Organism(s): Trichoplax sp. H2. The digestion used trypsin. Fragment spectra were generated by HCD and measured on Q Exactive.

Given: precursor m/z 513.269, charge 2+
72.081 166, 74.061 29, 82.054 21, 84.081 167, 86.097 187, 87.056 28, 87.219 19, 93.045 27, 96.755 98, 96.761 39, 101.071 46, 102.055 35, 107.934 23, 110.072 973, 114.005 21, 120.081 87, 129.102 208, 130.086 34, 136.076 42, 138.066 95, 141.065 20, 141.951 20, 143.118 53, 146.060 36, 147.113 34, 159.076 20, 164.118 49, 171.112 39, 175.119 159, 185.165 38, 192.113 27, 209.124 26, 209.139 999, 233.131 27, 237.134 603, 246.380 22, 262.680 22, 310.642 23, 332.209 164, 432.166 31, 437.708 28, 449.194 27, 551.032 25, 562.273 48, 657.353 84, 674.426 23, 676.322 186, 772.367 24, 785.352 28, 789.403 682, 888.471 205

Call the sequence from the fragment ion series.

Precursor: m/z 513.269; charge: 2+; neutral mass: 1024.523 Da.

y ladder, read from the C-terminal end, beginning with water plus a proton (19.018):
y1 175.119: +156.101 = R
y3 449.194: +274.075 = a gap, perhaps C(+57.02) + N
y4 562.273: +113.079 = L/I
y5 676.322: +114.049 = N
y6 789.403: +113.081 = L/I
y7 888.471: +99.068 = V
Gap between the last y ion and the whole peptide (MH+): 137.06 = H

Combined: HVLNL{274.075}R. These steps give only the mass of each gap. Leu and Ile weigh the same, so both are written L.

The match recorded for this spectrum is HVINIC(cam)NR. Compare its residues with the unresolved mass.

C(cam)N accounts for the 274.075 gap (calc. 274.074).
Calculated mass 1024.524 Da; observed 1024.523 Da.

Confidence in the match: near certain, 99%
Assigned peaks: 72.081 V immonium; 86.097 L/I immonium; 87.056 N immonium; 110.072 H immonium; 175.119 y1; 209.139 a2; 237.134 b2; 332.209 b3-H2O; 432.166 y3-NH3; 449.194 y3; 562.273 y4; 676.322 y5; 789.403 y6; 888.471 y7